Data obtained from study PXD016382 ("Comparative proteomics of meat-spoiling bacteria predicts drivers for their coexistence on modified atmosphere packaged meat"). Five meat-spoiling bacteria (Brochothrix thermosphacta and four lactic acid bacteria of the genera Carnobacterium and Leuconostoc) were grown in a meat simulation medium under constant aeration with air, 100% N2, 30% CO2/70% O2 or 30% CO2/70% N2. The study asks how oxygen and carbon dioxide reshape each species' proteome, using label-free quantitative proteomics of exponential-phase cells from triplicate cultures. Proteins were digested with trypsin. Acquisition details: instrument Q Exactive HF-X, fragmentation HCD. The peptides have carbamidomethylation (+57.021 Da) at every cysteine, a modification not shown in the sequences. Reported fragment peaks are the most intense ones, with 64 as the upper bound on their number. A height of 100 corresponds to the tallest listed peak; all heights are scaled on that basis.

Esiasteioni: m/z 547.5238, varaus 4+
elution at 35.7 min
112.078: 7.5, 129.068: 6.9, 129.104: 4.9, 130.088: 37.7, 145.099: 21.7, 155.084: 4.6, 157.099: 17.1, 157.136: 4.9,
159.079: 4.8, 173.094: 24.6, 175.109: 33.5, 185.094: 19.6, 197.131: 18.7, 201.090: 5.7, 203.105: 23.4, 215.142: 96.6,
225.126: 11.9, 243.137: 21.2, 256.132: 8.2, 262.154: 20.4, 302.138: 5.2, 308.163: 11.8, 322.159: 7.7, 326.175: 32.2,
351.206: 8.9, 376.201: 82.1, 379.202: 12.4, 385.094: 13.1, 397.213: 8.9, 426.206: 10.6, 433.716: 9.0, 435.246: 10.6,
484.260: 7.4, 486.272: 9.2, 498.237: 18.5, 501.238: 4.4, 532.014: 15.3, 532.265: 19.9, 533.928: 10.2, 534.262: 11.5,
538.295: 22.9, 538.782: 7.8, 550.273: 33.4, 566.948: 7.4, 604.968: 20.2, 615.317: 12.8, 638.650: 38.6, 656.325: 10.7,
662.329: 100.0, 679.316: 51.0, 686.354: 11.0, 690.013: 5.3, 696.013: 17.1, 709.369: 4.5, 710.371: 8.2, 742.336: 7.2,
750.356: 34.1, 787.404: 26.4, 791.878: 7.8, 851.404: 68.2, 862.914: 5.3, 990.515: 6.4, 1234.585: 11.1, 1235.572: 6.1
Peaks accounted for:
175.109 a2
185.094 b2-H2O
203.105 b2
256.132 b3-H2O
262.154 y2
376.201 y6++
433.716 y7++
498.237 y8++
533.928 y13+++
534.262 y13+++ isotope
566.948 y14+++
604.968 y15+++
638.650 y16+++
662.329 y17+++
696.013 y18+++
742.336 y12-NH3++
791.878 y13-NH3++
ID: TTATNVVAYRDEN[+0.9840]GRFESR
Probability: 0.98
Other possibilities: none found
Theoretical neutral mass: 2186.0352 Da
Precursor error: +14.1 ppm
Matched intensity: 35%
Cleavages seen: 10 of 18
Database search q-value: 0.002
Protein: Tex family protein (RAK27_02240, A0AAW9K2F2)
Protein positions: 514-532
Species: Carnobacterium maltaromaticum
Residues the ladder does not order: V7-D11, G14-E17, S18-R19